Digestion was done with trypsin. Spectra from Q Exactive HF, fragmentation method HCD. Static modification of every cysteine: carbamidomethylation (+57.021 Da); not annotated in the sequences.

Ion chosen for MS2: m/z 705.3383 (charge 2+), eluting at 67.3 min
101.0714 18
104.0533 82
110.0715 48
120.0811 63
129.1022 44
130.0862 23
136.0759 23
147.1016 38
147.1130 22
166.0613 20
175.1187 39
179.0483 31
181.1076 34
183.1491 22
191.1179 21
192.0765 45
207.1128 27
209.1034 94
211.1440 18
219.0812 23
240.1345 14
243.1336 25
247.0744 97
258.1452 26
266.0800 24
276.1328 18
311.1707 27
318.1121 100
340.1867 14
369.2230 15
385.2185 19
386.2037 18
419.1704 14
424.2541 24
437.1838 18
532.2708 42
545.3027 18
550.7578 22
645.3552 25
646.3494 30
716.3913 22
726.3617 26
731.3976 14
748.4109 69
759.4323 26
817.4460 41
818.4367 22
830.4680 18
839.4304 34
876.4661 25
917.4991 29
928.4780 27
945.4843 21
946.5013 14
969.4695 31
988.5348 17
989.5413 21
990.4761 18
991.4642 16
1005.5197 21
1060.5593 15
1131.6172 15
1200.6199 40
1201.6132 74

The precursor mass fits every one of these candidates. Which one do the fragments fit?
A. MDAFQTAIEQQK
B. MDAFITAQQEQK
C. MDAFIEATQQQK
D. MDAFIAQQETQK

Candidate A: MDAFQTAIEQQK. Ion matches (b and y): 7 for A, 5 for B, 4 for C and 4 for D.

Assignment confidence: 90%
Assignments: 101.0714 immonium Q; 104.0533 immonium M; 120.0811 immonium F; 129.1022 y1-H2O; 130.0862 y1-NH3; 147.1130 y1; 219.0812 a2; 247.0744 b2; 258.1452 y2-NH3; 318.1121 b3; 385.2185 y3-H2O; 386.2037 y3-NH3; 532.2708 y4; 645.3552 y5; 716.3913 y6; 817.4460 y7; 928.4780 y8-NH3